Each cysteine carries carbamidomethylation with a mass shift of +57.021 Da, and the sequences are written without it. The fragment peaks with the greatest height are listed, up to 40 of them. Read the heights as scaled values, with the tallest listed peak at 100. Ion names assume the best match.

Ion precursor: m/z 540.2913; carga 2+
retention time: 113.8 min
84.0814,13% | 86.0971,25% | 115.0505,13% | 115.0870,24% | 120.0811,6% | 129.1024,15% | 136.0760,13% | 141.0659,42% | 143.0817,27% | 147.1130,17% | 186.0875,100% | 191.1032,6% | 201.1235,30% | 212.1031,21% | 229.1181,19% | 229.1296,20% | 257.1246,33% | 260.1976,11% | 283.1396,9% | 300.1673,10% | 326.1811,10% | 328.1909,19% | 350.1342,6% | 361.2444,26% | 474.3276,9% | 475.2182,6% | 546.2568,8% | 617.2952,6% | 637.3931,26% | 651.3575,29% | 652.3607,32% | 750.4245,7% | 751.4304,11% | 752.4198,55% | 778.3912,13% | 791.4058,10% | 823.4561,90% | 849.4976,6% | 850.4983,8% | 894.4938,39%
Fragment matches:
147.1130	y1
260.1976	y2
361.2444	y3
474.3276	y4
637.3931	y5
752.4198	y6
823.4561	y7
894.4938	y8
115.0505	b2
186.0875	b3
257.1246	b4
129.1024	y1-H2O
229.1296	a4
115.0870	AA-CO internal
143.0817	AA internal
350.1342	ADY internal
84.0814	imm K-NH3
86.0971	imm L/I
136.0760	imm Y
Proposed peptides:
  GGAAADYITIK 0.99
Mods: none
Monoisotopic mass: 1078.5659 Da
Error: +2.0 ppm
Matched intensity: 65%
Backbone bonds with an ion: 9 of 10
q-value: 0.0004
Precursor neutral mass: 1078.568 Da

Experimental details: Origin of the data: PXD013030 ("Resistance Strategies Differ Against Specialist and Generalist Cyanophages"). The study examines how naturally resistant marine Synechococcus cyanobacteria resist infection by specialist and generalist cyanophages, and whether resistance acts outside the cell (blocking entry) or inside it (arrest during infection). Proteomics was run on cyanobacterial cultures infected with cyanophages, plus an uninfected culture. The sample: organism: Synechococcus; treatment: cyanophage infection. The protein sample was treated with trypsin for digestion. Run on Q Exactive, fragmented with HCD.